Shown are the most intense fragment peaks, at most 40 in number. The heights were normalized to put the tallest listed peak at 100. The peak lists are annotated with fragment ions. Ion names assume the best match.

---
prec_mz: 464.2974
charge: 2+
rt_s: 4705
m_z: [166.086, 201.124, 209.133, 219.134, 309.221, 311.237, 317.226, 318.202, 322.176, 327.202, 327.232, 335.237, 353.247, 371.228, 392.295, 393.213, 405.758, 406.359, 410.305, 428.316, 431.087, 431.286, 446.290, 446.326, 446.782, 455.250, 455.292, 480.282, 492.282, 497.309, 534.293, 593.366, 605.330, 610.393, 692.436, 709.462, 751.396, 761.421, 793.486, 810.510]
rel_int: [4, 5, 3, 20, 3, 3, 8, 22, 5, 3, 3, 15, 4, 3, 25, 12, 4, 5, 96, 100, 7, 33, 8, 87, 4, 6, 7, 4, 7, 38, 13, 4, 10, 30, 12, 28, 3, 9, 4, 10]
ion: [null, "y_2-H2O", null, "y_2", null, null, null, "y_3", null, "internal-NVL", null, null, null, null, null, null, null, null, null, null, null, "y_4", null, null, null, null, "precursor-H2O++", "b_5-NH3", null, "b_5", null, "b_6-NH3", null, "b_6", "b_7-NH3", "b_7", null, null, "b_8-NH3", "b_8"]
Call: LLGNVLVTV (prob. 0.95)
PTMs: none
Molecular formula: C43H78N10O12
Calculated monoisotopic mass: 926.5801 Da
Precursor mass error: +0.2 ppm
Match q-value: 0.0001
Precursor neutral mass: 926.580 Da
Likely co-fragmented peptide: AYSIVAGVF, charge 2, m/z 463.75; its peaks: 166.086 is y_1, 322.176 is y_3, 393.213 is y_4, 492.282 is y_5, 534.293 is b_5, 605.330 is b_6, 761.421 is b_8

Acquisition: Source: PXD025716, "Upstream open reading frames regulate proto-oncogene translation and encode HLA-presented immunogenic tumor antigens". The sample was sourced from Homo sapiens. Recorded for this sample: material: CD34-enriched hematopoietic progenitor cells from mobilized blood; clinical group: benign (no hematological malignancy); extract: HLA class I peptides (W6/32 immunoaffinity); method: nano-LC-MS/MS, Orbitrap Fusion Lumos, CID, positive. The analysis was done without digesting the sample with a protease. Fragmentation = CID.